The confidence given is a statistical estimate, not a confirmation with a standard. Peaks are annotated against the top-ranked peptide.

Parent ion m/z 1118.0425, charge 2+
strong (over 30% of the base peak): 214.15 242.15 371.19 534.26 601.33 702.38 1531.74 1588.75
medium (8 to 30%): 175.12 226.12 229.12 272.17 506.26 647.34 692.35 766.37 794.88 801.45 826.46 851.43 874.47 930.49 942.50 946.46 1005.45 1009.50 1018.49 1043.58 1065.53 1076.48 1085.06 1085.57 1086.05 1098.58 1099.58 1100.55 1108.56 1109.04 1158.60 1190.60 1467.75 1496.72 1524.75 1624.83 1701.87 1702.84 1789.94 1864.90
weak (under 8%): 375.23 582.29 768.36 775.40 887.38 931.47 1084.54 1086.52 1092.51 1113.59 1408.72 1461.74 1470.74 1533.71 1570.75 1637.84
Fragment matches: [(175.12, "y1 +R"), (375.23, "y3 +SI"), (601.33, "y5 +PE"), (702.38, "y6 +T"), (801.45, "y7 +V"), (930.49, "y8 +E"), (1043.58, "y9 +L"), (1190.60, "y10 +M(ox)"), (1531.74, "y13 +PDE"), (766.37, "y13²⁺"), (1588.75, "y14 +G"), (794.88, "y14²⁺"), (851.43, "y15²⁺ +I"), (1864.90, "y16 +Y"), (242.15, "b2 +(cam)-AL"), (371.19, "b3 +E"), (534.26, "b4 +Y"), (647.34, "b5 +I"), (1533.71, "b13"), (1524.75, "y14-CH4SO"), (1570.75, "y14-H2O"), (1637.84, "y15-CH4SO"), (214.15, "a2"), (506.26, "a4"), (1086.05, "parent-CH4SO²⁺"), (1109.04, "parent-H2O²⁺"), (229.12, "internal EV")]
Peptide matches:
#1 (cam)-ALEYIGPDEM(ox)LEVTPESIR, moderate, 70%

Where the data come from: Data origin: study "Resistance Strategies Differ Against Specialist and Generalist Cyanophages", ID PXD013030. Sample conditions: organism: Synechococcus; treatment: cyanophage infection. The proteins had been digested by trypsin. Spectra from Q Exactive, fragmentation method HCD.